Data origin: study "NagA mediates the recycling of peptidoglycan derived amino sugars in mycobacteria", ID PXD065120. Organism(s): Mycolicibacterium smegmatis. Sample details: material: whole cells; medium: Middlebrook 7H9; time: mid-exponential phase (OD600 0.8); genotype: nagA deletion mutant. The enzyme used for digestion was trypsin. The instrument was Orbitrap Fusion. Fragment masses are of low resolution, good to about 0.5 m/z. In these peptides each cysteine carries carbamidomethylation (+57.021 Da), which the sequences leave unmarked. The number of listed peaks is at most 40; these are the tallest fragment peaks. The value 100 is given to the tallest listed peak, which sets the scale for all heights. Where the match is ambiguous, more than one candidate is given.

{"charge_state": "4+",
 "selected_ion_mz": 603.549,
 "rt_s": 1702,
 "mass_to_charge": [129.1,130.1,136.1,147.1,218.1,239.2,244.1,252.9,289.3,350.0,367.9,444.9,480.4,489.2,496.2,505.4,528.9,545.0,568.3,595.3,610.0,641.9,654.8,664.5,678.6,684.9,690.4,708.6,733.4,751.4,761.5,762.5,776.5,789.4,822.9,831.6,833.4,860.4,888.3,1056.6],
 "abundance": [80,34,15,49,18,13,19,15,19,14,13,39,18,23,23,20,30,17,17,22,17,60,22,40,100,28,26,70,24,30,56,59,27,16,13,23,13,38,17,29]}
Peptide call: VREFSAAVKDDHPAHFDEAAAK
ID confidence: confident
Not ruled out: none found
Elemental formula: C106H159N31O34
Intensity explained: 67%
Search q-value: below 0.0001
Protein match: UPF0336 protein MSMEG_0948 (MSMEG_0948, A0QR13)
Annotated peaks: 147.1 = y1; 218.1 = y2; 239.2 = b2-NH3; 289.3 = y3; 444.9 = y8(2+); 480.4 = y9(2+); 489.2 = y5; 528.9 = y10(2+); 610.0 = b11(2+); 641.9 = b17(3+); 654.8 = y12(2+); 678.6 = b12(2+); 684.9 = b18(3+); 690.4 = b6; 708.6 = b19(3+); 733.4 = y7-H2O or a7; 751.4 = y7; 761.5 = b7; 762.5 = b14(2+); 776.5 = y14(2+); 860.4 = b8; 888.3 = y8; 1056.6 = y10